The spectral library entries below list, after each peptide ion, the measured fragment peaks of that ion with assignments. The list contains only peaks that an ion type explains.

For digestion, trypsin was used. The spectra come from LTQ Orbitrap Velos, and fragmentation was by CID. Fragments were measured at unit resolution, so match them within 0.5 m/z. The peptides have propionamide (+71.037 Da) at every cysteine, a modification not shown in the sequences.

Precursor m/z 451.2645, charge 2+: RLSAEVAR
- (157.0, 287) [y1-H2O]
- (158.0, 386) [y1-NH3]
- (175.1, 1511) [y1]
- (328.3, 226) [y3-NH3]
- (345.2, 2246) [y3]
- (442.6, 10000) [p-H2O^2]
- (540.3, 469) [b5-NH3]
- (541.3, 169) [b5-NH3+i]
- (545.3, 469) [y5]
- (557.3, 3538) [b5]
- (558.4, 761) [b5+i]
- (632.4, 1411) [y6]
- (633.4, 498) [y6+i]
- (639.4, 316) [b6-NH3]
- (656.4, 1899) [b6]
- (657.5, 585) [b6+i]
- (699.5, 718) [a7]
- (710.4, 389) [b7-NH3]
- (727.5, 3013) [b7]
- (728.5, 1227) [b7+i]
- (745.5, 1675) [y7]
- (746.5, 685) [y7+i]
Posterior probability: 0.99